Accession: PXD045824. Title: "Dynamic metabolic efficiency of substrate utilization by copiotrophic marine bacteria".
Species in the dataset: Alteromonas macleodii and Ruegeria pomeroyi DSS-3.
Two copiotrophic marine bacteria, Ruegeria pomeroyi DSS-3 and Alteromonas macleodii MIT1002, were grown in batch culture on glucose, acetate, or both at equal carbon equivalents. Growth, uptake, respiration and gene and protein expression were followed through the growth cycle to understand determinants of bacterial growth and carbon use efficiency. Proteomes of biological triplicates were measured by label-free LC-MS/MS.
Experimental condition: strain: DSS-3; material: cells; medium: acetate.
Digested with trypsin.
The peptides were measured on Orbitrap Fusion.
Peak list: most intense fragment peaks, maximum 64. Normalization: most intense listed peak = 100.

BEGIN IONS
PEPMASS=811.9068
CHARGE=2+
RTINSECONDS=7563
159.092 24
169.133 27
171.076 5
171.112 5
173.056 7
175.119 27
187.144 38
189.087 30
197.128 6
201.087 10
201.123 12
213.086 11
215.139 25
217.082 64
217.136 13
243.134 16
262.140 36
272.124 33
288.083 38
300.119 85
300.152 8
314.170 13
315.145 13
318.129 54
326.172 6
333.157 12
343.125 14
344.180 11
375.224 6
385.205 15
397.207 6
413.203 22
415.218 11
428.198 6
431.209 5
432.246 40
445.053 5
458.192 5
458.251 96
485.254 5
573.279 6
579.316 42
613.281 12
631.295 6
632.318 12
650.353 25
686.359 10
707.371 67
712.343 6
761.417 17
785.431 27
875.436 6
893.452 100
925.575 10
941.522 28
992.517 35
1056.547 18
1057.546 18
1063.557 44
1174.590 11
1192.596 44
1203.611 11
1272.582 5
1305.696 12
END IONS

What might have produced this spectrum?
SETIEAVWGAFGIDK - almost certain

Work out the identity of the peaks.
[(262.140, "y2+"), (375.224, "y3+"), (432.246, "y4+"), (579.316, "y5+"), (650.353, "y6+"), (707.371, "y7+"), (893.452, "y8+"), (992.517, "y9+"), (1063.557, "y10+"), (1192.596, "y11+"), (1305.696, "y12+"), (217.082, "b2+"), (318.129, "b3+"), (431.209, "b4+"), (631.295, "b6+"), (415.218, "y4-NH3+"), (875.436, "y8-H2O+"), (1174.590, "y11-H2O+"), (300.119, "b3-H2O+"), (413.203, "b4-H2O+"), (613.281, "b6-H2O+"), (712.343, "b7-H2O+"), (189.087, "a2+"), (171.112, "internal-AV"), (187.144, "internal-TI-CO"), (197.128, "internal-TI-H2O"), (201.087, "internal-EA"), (215.139, "internal-TI"), (243.134, "internal-IE"), (314.170, "internal-IEA"), (315.145, "internal-WGA"), (326.172, "internal-ETI-H2O"), (333.157, "internal-GAFG"), (344.180, "internal-ETI"), (159.092, "imm(W)")]

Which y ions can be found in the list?
y2, y3, y4, y5, y6, y7, y8, y9, y10, y11 and y12.

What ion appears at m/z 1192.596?
The ion at m/z 1192.596 is y11+, corresponding to the last 11 residues (EAVWGAFGIDK), charge 1+.

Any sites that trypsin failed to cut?
None present.